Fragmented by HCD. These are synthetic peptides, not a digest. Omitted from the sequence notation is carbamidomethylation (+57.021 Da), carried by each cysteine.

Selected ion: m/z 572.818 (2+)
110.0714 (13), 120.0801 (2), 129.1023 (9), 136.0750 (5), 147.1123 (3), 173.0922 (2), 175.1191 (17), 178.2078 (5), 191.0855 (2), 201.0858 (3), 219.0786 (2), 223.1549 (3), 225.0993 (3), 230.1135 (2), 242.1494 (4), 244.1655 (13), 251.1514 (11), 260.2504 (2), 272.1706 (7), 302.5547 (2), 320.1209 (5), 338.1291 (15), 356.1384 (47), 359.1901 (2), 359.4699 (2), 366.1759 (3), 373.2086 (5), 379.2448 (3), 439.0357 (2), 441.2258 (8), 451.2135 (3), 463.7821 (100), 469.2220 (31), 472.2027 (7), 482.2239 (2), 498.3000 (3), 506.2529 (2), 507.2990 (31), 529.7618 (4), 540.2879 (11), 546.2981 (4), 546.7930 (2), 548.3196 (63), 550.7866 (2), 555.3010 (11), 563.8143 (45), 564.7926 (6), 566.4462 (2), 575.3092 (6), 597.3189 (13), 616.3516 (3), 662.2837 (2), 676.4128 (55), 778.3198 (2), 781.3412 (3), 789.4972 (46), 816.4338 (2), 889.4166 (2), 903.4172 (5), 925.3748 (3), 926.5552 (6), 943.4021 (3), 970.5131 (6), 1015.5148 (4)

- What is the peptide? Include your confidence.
  1) MSHLKPYIR, very strong

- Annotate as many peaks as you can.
  imm(H) at 110.0714; imm(Y) at 136.0750; y1 at 175.1191; a2 at 191.0855; b2 at 219.0786; HL-CO internal at 223.1549; SH internal at 225.0993; HL internal at 251.1514; b3-H2O at 338.1291; b3 at 356.1384; HLK internal at 379.2448; a4 at 441.2258; b4-H2O at 451.2135; y7²⁺ at 463.7821; b4 at 469.2220; y8²⁺ at 507.2990; y4 at 548.3196; parent-H2O²⁺ at 563.8143; b5 at 597.3189; y5 at 676.4128; y6 at 789.4972; y7 at 926.5552; b8 at 970.5131

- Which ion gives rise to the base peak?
  Peak m/z 463.7821 -> y7²⁺: the last 7 residues (HLKPYIR), charge 2+.

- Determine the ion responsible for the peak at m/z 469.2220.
  The peak at m/z 469.2220 comes from b4, that is, the first 4 residues (MSHL), charge 1+.